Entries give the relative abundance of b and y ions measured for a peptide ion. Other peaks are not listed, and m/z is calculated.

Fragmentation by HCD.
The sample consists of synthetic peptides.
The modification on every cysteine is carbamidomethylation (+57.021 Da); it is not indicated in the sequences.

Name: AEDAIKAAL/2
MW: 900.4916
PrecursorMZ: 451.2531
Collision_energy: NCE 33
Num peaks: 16
132.10 33 y1+
201.09 100 b2+
203.14 10 y2+
274.18 2 y3+
293.70 2 y6++
316.11 47 b3+
387.15 20 b4+
402.27 87 y4+
500.24 4 b5+
515.36 32 y5+
586.39 18 y6+
628.33 6 b6+
699.37 14 b7+
701.42 43 y7+
770.40 8 b8+
830.46 4 y8+

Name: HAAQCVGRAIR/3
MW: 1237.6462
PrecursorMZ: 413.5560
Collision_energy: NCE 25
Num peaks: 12
175.12 5 y1+
209.10 21 b2+
280.14 1 b3+
284.62 2 b5++
359.24 2 y3+
416.23 1 y7++
476.23 2 b9++
480.26 5 y8++
515.78 74 y9++
532.77 2 b10++
551.30 100 y10++
568.23 2 b5+

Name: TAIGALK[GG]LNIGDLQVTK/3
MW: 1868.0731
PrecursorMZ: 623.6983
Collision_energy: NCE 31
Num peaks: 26
147.11 6 y1+
173.09 64 b2+
248.16 16 y2+
286.18 9 b3+
343.20 4 b4+
347.23 12 y3+
414.23 6 b5+
437.26 3 y8++
475.29 11 y4+
527.32 6 b6+
550.82 2 y10++
588.37 18 y5+
671.89 18 y11++
703.40 15 y6+
728.43 21 y12++
760.42 100 y7+
763.95 6 y13++
769.46 6 b7+
792.46 41 y14++
849.00 29 y15++
873.50 23 y8+
882.54 3 b8+
987.55 45 y9+
996.58 8 b9+
1100.63 39 y10+
1342.77 5 y11+

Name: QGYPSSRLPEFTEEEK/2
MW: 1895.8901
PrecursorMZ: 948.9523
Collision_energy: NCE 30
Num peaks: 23
147.11 45 y1+
186.09 42 b2+
276.16 64 y2+
349.15 90 b3+
405.20 23 y3+
534.24 23 y4+
635.29 27 y5+
682.34 6 b12++
774.88 100 y13++
776.37 18 b7+
782.36 28 y6+
811.38 9 b14++
856.41 44 y14++
875.90 38 b15++
884.92 29 y15++
889.45 37 b8+
1008.45 33 y8+
1115.55 33 b10+
1262.62 28 b11+
1363.66 11 b12+
1492.71 30 b13+
1548.75 53 y13+
1621.75 36 b14+

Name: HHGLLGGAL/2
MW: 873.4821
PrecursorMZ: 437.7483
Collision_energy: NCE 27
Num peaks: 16
132.10 71 y1+
203.14 26 y2+
260.16 3 y3+
275.13 23 b2+
279.66 2 b5++
308.17 19 b6++
317.18 4 y4+
332.15 5 b3+
336.68 69 b7++
372.20 16 b8++
430.27 3 y5+
445.23 21 b4+
558.31 21 b5+
615.34 11 b6+
672.36 100 b7+
743.39 92 b8+

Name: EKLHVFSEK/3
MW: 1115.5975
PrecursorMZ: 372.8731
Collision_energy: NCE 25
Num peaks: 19
147.11 39 y1+
254.65 3 b4++
255.63 4 y4++
258.14 13 b2+
276.16 13 y2+
305.17 17 y5++
363.19 60 y3+
371.23 2 b3+
373.70 32 y6++
421.23 5 b7++
430.24 41 y7++
485.75 17 b8++
494.28 10 y8++
508.29 22 b4+
510.26 100 y4+
607.36 3 b5+
609.32 43 y5+
746.38 5 y6+
841.46 2 b7+